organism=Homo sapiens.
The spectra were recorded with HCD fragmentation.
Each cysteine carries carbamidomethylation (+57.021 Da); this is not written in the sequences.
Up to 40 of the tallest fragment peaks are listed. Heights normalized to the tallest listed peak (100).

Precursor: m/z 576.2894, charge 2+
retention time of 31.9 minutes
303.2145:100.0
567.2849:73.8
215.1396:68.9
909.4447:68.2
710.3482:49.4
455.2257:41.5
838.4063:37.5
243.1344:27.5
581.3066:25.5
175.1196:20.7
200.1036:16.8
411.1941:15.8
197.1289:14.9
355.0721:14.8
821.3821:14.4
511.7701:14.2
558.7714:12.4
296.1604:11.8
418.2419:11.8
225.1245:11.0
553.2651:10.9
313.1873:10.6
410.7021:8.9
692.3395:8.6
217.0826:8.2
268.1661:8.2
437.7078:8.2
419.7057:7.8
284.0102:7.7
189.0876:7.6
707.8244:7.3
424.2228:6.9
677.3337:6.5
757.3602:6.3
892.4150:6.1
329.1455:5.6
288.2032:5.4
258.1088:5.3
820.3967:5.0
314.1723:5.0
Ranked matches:
1. ELAQEYDKR, high, 99%
Modified residues: none
Calculated monoisotopic mass: 1150.5619 Da
Error: +2.1 ppm
Explained intensity: 87%
Organism: Homo sapiens
Peak labels: y2 at 303.2145; prec-H2O++ at 567.2849; a2 at 215.1396; y7 at 909.4447; y5 at 710.3482; y7++ at 455.2257; y6 at 838.4063; b2 at 243.1344; y4 at 581.3066; y1 at 175.1196; internal-AQ at 200.1036; y6-NH3++ at 411.1941; y6-NH3 at 821.3821; y8++ at 511.7701; b3-H2O at 296.1604; y3 at 418.2419; b2-H2O at 225.1245; b5-H2O at 553.2651; internal-LAQ at 313.1873; y6-H2O++ at 410.7021; y5-H2O at 692.3395; y6++ at 419.7057; b4-H2O at 424.2228; y7-NH3 at 892.4150; internal-AQE at 329.1455; internal-QE at 258.1088; y6-H2O at 820.3967; b3 at 314.1723